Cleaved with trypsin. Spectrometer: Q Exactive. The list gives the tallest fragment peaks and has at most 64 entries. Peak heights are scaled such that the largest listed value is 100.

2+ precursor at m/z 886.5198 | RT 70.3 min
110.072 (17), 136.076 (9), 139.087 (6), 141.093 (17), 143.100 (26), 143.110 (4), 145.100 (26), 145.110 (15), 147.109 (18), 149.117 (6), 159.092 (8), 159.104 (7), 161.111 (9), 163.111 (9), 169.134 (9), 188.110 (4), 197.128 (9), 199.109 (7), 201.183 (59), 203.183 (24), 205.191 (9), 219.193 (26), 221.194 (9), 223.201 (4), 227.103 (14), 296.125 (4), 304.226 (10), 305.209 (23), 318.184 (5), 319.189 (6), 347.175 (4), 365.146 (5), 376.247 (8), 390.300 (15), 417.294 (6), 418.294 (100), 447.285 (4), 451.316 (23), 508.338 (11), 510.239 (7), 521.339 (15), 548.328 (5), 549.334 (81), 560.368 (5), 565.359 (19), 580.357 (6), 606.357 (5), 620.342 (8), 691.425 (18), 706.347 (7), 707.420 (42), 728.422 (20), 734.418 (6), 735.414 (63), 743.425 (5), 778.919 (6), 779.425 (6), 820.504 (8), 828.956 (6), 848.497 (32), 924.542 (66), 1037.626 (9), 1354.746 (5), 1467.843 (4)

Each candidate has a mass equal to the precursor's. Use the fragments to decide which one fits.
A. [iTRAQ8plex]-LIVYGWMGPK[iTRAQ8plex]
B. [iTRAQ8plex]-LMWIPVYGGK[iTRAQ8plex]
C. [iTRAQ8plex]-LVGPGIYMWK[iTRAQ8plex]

Choice B, [iTRAQ8plex]-LMWIPVYGGK[iTRAQ8plex]. Matched fragment ions of the b and y series: 3 for A, 11 for B and 3 for C.

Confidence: high
Explained peaks:
y1+	451.32
y2+	508.34
y3+	565.36
y4+	728.42
y6+	924.54
y7+	1037.63
y9+	1354.75
b1+	418.29
b2+	549.33
b3+	735.41
b4+	848.50
y3-NH3+	548.33
a1+	390.30
a2+	521.34
a3+	707.42
a4+	820.50
int PV-CO	169.13
int PV	197.13
imm. Y	136.08
imm. W	159.09
tag ion	305.21